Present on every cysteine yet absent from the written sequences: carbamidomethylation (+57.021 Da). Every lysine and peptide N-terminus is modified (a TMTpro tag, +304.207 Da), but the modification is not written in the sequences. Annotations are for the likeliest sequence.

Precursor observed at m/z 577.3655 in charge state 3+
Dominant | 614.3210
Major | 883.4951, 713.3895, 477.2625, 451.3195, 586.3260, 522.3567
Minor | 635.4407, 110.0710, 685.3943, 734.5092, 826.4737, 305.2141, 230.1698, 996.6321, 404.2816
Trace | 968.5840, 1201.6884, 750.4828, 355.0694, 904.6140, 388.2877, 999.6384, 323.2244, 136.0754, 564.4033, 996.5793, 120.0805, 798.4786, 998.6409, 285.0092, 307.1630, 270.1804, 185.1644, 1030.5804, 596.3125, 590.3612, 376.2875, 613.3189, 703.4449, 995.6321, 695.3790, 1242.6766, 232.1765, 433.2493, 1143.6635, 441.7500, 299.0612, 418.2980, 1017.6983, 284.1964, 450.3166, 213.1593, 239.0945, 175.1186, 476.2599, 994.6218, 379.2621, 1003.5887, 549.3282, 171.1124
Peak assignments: y1 (451.3195), y2 (522.3567), y3 (635.4407), y4 (734.5092), y6 (904.6140), y7 (1017.6983), b2 (477.2625), b3 (614.3210), b4 (713.3895), b5 (826.4737), b6 (883.4951), b7 (996.5793), b3-H2O (596.3125), b4-H2O (695.3790), b6-H2O++ (433.2493), a3 (586.3260), a4 (685.3943), a5 (798.4786), a7 (968.5840), int(IG) (171.1124), int(VI-CO) (185.1644), int(VI) (213.1593), int(VIG) (270.1804), int(IGI) (284.1964), imm(H) (110.0710), whole tag (305.2141)
Rank 1: GDHVIGIVIAK - 0.99
Formula: C67[13C]14H138N16[15N]4O20
Precursor error: -0.0 ppm
Species: Mus musculus
Neutral mass: 1729.075 Da
Order not shown by the fragments: G1-D2

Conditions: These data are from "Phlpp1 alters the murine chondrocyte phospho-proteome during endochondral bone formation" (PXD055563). This sample is of Mus musculus origin. Experimental condition: material: chondrocytes; extract: total protein (unenriched); fraction: 01. Protease: trypsin. MS/MS acquired on Orbitrap Fusion Lumos.